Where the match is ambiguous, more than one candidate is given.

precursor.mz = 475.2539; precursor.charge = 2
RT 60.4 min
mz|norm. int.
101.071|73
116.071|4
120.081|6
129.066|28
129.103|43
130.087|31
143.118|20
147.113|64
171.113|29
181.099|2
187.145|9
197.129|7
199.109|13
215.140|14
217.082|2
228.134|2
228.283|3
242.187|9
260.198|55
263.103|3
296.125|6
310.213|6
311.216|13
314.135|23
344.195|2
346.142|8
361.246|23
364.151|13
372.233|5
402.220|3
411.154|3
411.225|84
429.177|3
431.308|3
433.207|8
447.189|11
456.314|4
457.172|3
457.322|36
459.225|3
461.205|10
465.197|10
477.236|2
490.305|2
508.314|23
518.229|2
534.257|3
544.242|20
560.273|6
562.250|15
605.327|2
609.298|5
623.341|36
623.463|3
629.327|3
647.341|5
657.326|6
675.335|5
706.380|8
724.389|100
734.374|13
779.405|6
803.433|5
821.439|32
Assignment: GAPTDFTLK - 0.99
Elemental formula: C43H68N10O14
Calculated mass: 948.4916 Da
Cleavages seen: 7 of 8
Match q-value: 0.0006
Measured neutral mass: 948.493 Da
Identified fragments: 147.113 y1 | 260.198 y2 | 361.246 y3 | 508.314 y4 | 623.341 y5 | 724.389 y6 | 821.439 y7 | 411.225 y7^2 | 129.066 b2 | 129.103 y1-H2O | 130.087 y1-NH3 | 242.187 y2-H2O | 490.305 y4-H2O | 605.327 y5-H2O | 706.380 y6-H2O | 803.433 y7-H2O | 402.220 y7-H2O^2 | 101.071 a2 | 171.113 PT-CO internal | 181.099 PT-H2O internal | 187.145 TL-CO internal | 197.129 TL-H2O internal | 199.109 PT internal | 215.140 TL internal | 217.082 TD internal | 263.103 DF internal | 296.125 PTD-H2O internal | 314.135 PTD internal | 346.142 TDF-H2O internal | 364.151 TDF internal | 461.205 PTDF internal | 465.197 TDFT internal | 477.236 DFTL internal | 562.250 PTDFT internal | 675.335 PTDFTL internal | 120.081 imm. F

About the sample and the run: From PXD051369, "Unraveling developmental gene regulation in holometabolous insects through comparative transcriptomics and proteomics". Organism(s): Bombyx mori. Sample details: material: whole animal; time: pupa, day 3 post-pupation; stage: pupa. The enzyme used for digestion was trypsin. The instrument in this experiment was Orbitrap Exploris 480; ions were fragmented by HCD.